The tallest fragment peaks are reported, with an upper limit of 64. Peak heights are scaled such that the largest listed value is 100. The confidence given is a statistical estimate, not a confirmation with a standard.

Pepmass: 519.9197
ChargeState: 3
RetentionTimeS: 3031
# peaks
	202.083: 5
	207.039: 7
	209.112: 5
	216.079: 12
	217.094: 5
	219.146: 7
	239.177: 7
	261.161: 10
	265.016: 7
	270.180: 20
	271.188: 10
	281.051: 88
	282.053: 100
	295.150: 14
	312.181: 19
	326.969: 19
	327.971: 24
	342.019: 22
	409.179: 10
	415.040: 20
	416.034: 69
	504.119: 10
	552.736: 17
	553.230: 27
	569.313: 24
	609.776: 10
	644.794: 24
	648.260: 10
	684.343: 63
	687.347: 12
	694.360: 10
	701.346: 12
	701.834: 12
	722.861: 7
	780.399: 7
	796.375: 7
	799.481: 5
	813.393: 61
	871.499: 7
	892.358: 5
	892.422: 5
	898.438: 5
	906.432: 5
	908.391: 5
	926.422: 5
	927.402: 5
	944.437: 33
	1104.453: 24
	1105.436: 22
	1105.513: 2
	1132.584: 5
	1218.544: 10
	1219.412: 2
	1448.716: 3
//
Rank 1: GVIALC[Carbamidomethyl]MEDGSIHR (firm)
Modifications: carbamidomethylation on C6
Share of listed intensity explained: 35%
Bonds covered: 8 of 13
Stretches of unproven order: G1-V2, A4-L5, G10-I12, H13-R14
Annotated peaks:
ion	m/z
b3	270.180
y2-NH3	295.150
y2	312.181
y9²⁺	552.736
y5	569.313
y11²⁺	644.794
y6	684.343
y12²⁺	701.346
y7-NH3	796.375
y7	813.393
y8-H2O	926.422
y8-NH3	927.402
y8	944.437
y9	1104.453

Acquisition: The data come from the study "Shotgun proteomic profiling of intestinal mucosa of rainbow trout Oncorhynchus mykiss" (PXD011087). The material is from Oncorhynchus mykiss. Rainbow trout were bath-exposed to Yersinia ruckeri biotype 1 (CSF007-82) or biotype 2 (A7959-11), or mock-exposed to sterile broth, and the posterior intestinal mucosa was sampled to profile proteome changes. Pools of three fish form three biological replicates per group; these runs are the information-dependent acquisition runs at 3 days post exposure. Conditions of this sample: material: posterior intestinal mucosa; treatment: Yersinia ruckeri biotype 1 (CSF007-82) bath exposure; time: 3 days post exposure; extract: FASP tryptic digest. Protease: trypsin. The measurements were made on TripleTOF 5600.